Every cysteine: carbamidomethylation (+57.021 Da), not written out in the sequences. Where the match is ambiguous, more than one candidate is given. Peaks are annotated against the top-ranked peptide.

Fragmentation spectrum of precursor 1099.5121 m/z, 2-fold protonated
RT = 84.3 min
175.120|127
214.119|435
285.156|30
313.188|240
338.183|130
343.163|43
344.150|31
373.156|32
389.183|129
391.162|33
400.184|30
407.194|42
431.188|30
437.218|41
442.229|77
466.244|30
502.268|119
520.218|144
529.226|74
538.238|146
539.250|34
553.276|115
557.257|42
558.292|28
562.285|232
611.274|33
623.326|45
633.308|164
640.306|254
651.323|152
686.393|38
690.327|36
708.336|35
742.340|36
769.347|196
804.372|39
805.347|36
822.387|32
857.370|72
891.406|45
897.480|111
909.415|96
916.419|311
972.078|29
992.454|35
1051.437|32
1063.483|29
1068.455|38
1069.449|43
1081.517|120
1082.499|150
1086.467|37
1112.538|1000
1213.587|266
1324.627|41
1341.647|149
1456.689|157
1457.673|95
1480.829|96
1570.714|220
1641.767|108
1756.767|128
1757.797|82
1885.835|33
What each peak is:
- y1, 175.120
- b2, 214.119
- b3, 313.188
- y2, 338.183
- int(NVE), 343.163
- b4, 442.229
- y3, 466.244
- b5-H2O, 539.250
- y4, 553.276
- b5, 557.257
- b6-NH3, 611.274
- y5, 640.306
- b7, 742.340
- y6, 769.347
- b8, 857.370
- y7, 916.419
- b10-H2O, 1068.455
- b10-NH3, 1069.449
- b10, 1086.467
- y9, 1112.538
- y10, 1213.587
- y11-NH3, 1324.627
- y11, 1341.647
- y12, 1456.689
- y13, 1570.714
- y14, 1641.767
- y15, 1756.767
- y16, 1885.835
Top hit: VNVEDANDQTPVFESSQYR (confidence 0.99)
Modifications: none | Calculated mass: 2196.9924 Da | Mass error: +7.9 ppm | Bond coverage: 16 of 18

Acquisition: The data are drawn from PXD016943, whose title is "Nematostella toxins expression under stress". Derived from Nematostella vectensis. Sample details: material: whole polyps (3 females pooled); strain: North Carolina population; treatment: control (20 °C, normal conditions). Digested with trypsin. The mass spectrometer used was Q Exactive, with HCD as the fragmentation method.